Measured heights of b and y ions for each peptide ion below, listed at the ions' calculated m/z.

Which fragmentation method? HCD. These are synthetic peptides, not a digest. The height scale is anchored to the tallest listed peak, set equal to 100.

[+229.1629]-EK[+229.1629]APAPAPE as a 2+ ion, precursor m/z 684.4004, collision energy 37
148.0604   1 y1
245.1132   100 y2
316.1503   4 y3
359.2128   4 b1
413.2031   8 y4
442.7839   11 b4^2+
478.3025   97 b5^2+
484.2402   1 y5
526.8289   21 b6^2+
562.3474   71 b7^2+
581.2930   3 y6
610.8738   1 b8^2+
652.3301   2 y7
716.4707   17 b2
787.5078   28 b3
884.5605   7 b4
955.5977   35 b5
1009.5880   2 y8
1052.6505   2 b6
1123.6876   20 b7

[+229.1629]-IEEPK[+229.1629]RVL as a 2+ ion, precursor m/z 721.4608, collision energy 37
231.1703   8 y2
343.2543   61 b1
387.2714   11 y3
421.2947   52 y5^2+
472.2969   62 b2
485.8160   54 y6^2+
528.3287   4 b5^2+
550.3373   9 y7^2+
601.3395   74 b3
606.3793   76 b6^2+
655.9135   33 b7^2+
841.5821   100 y5
970.6247   31 y6
1055.6501   4 b5
1099.6672   55 y7

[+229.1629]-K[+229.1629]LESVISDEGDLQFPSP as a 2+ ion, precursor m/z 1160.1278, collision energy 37
116.0706   12 y1
203.1026   14 y2
300.1554   19 y3
447.2238   8 y4
587.4281   13 b1
665.9028   32 b8^2+
700.5121   5 b2
730.4241   14 b9^2+
758.9348   7 b10^2+
816.4482   100 b11^2+
829.5547   8 b3
872.9903   17 b12^2+
916.5868   10 b4
937.0196   14 b13^2+
1015.6552   13 b5
1128.7393   11 b6
1215.7712   3 b7
1330.7982   9 b8
1459.8408   2 b9
1631.8893   6 b11

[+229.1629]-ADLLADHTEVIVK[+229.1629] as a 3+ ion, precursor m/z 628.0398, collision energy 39
301.2073   10 b1
344.2520   2 y4^2+
376.2757   99 y1
416.2343   49 b2
475.3441   100 y2
483.2663   68 b7^2+
527.8265   4 y7^2+
529.3184   51 b3
533.7902   28 b8^2+
585.3400   3 y8^2+
588.4282   86 y3
598.3115   35 b9^2+
642.4024   52 b4
647.8456   11 b10^2+
687.4966   46 y4
704.3877   3 b11^2+
713.4395   39 b5
816.5392   34 y5
828.4664   91 b6
917.5869   26 y6
965.5254   4 b7

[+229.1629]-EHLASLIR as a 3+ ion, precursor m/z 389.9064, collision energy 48
175.1190   38 y1
248.6395   4 b2^2+
288.2030   7 y2
359.2128   100 b1
401.2871   3 y3
488.3191   7 y4
496.2717   26 b2
559.3562   6 y5

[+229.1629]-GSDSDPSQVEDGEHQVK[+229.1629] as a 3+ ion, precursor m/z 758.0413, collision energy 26
370.7345   37 y4^2+
374.2237   1 b2
376.2757   24 y1
435.2558   4 y5^2+
463.7665   55 y6^2+
475.3441   25 y2
489.2506   13 b3
521.2800   17 y7^2+
585.8013   7 y8^2+
603.4027   21 y3
635.3354   7 y9^2+
691.3096   73 b5
699.3647   1 y10^2+
740.4617   15 y4
791.4072   100 y12^2+
835.3606   21 b14^2+
869.5042   2 y5
875.3944   4 b7
892.4366   14 y14^2+
899.3899   22 b15^2+
926.5257   4 y6
948.9241   11 b16^2+
949.9501   2 y15^2+
1003.4530   7 b8
1041.5526   5 y7
1102.5214   4 b9
1170.5952   4 y8
1231.5640   3 b10
1269.6637   2 y9
1346.5909   10 b11
1532.6550   4 b13

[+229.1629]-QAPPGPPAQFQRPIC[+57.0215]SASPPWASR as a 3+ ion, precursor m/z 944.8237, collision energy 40
120.0811   7 imm(F)
175.1190   36 y1
262.1510   5 y2
358.2288   100 b1
429.2659   56 b2
526.3187   5 b3
616.3202   6 y5
680.3929   28 b5
713.3729   22 y6
801.4411   6 b13^2+
871.4421   8 y8
945.5355   67 b8
958.4741   6 y9
1028.5127   12 y18^2+
1105.5498   7 y20^2+
1118.5048   7 y10
1154.0762   8 y21^2+
1202.6025   15 y22^2+
1220.6625   5 b10
1238.1211   7 y23^2+
1328.6416   22 y12
1329.6760   20 b23^2+